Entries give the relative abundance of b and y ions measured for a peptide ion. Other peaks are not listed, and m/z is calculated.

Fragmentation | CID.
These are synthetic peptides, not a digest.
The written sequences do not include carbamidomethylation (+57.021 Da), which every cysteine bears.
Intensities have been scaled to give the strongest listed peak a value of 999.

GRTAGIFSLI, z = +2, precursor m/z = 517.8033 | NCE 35
```
214.1299	5 b2;
222.1217	1 b5²⁺;
245.1860	76 y2;
315.1775	10 b3;
332.2180	48 y3;
352.1979	6 b7²⁺;
395.7140	70 b8²⁺;
443.2361	999 b5;
452.2560	957 b9²⁺;
479.2864	224 y4;
489.2926	20 y9²⁺;
556.3202	289 b6;
592.3705	4 y5;
649.3920	9 y6;
703.3886	158 b7;
720.4291	11 y7;
790.4206	168 b8;
821.4767	6 y8;
903.5047	190 b9
```

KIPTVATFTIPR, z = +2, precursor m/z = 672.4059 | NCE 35
```
242.1863	65 b2;
272.1717	50 y2;
339.2391	2 b3;
356.2236	4 b7²⁺;
385.2558	28 y3;
440.2867	12 b4;
452.7662	5 y8²⁺;
480.2816	2 b9²⁺;
486.3035	46 y4;
503.2900	29 y9²⁺;
536.8237	8 b10²⁺;
539.3552	37 b5;
551.8164	447 y10²⁺;
585.3501	14 b11²⁺;
608.3585	999 y11²⁺;
610.3923	39 b6;
633.3719	62 y5;
711.4399	10 b7;
734.4196	85 y6;
805.4567	119 y7;
858.5084	10 b8;
904.5251	74 y8;
959.5560	9 b9;
1005.5728	15 y9;
1072.6401	12 b10;
1102.6255	608 y10;
1169.6929	21 b11;
1215.7096	113 y11
```

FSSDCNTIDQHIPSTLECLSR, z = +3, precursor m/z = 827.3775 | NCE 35
```
235.1077	8 b2;
262.1510	10 y2;
268.1365	12 y4²⁺;
322.1397	7 b3;
375.2350	23 y3;
389.1998	14 y6²⁺;
437.1667	49 b4;
483.2397	34 y8²⁺;
531.7661	199 y9²⁺;
535.2657	58 y4;
588.3081	43 y10²⁺;
597.1973	55 b5;
653.2618	215 b11²⁺;
656.8375	46 y11²⁺;
664.3083	89 y5;
709.8039	220 b12²⁺;
720.8668	98 y12²⁺;
758.3303	25 b13²⁺;
777.3923	62 y6;
778.3803	379 y13²⁺;
801.8463	65 b14²⁺;
834.9223	27 y14²⁺;
852.3701	16 b15²⁺;
878.4400	59 y7;
885.4462	139 y15²⁺;
925.3720	48 b8;
942.4677	146 y16²⁺;
965.4720	63 y8;
973.4335	32 b17²⁺;
1022.4830	250 y17²⁺;
1040.3989	155 b9;
1053.4487	21 b18²⁺;
1062.5248	999 y9;
1079.9965	181 y18²⁺;
1109.9908	33 b19²⁺;
1123.5125	568 y19²⁺;
1153.5068	47 b20²⁺;
1167.0284	76 y20²⁺;
1168.4575	45 b10;
1175.6089	54 y10;
1305.5165	21 b11;
1312.6678	9 y11;
1418.6005	38 b12;
1440.7263	13 y12;
1555.7533	4 y13
```

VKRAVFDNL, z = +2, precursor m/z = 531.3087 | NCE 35
```
228.1581	73 b4²⁺;
228.1707	73 b2;
246.1448	285 y2;
277.6923	7 b5²⁺;
351.2265	34 b6²⁺;
361.1718	67 y3;
384.2718	96 b3;
408.7400	934 b7²⁺;
417.7271	29 y7²⁺;
455.3089	55 b4;
465.7614	527 b8²⁺;
481.7745	94 y8²⁺;
554.3773	415 b5;
607.3086	15 y5;
678.3457	16 y6;
701.4457	405 b6;
816.4727	999 b7;
834.4468	151 y7;
930.5156	44 b8;
962.5418	8 y8
```

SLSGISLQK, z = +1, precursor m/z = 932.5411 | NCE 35
```
275.1714	69 y2;
288.1554	18 b3;
345.1768	85 b4;
388.2554	299 y3;
458.2609	278 b5;
475.2875	986 y4;
545.2930	182 b6;
588.3715	118 y5;
645.3930	481 y6;
658.3770	212 b7;
732.4250	999 y7;
786.4356	249 b8;
845.5091	31 y8
```